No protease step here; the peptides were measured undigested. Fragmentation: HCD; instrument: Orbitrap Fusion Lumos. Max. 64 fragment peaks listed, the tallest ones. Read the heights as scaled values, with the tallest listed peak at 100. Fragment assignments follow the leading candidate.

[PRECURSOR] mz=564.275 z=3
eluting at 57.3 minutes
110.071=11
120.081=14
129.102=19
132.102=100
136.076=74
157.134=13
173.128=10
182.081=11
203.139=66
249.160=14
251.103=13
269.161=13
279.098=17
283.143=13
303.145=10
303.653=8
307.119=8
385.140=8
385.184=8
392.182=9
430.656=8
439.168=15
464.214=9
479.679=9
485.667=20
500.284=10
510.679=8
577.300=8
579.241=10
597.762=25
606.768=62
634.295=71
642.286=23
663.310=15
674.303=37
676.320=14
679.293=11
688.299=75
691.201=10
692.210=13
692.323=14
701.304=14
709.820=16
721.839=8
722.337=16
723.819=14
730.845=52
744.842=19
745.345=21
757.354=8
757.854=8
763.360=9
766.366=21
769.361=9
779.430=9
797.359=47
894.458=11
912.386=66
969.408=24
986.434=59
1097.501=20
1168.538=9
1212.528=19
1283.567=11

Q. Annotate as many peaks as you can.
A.
  132.102 y1
  203.139 y2
  779.430 y7
  894.458 y8
  634.295 b5
  797.359 b6
  912.386 b7
  969.408 b8
  1097.501 b9
  1212.528 b10
  606.768 b10^2
  688.299 b11^2
  744.842 b12^2
  303.145 b2-NH3
  597.762 b10-H2O^2
  679.293 b11-H2O^2
  769.361 a6
  251.103 internal YD-CO
  279.098 internal YD
  392.182 internal DYI
  464.214 internal YDGK
  136.076 imm(Y)
  745.345 b12^2 M+1

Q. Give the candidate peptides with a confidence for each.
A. YRQDAYDGKDYIAL
Confidence: near certain, 99%

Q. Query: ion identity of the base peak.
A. The identity of the m/z 132.102 peak is y1: the last residue (L), charge 1+.

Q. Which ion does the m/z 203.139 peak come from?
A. The signal at m/z 203.139 corresponds to y2, namely the last 2 residues (AL), charge 1+.

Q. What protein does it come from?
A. HLA class I histocompatibility antigen, A alpha chain (HLA-A, P04439), residues 137 to 150.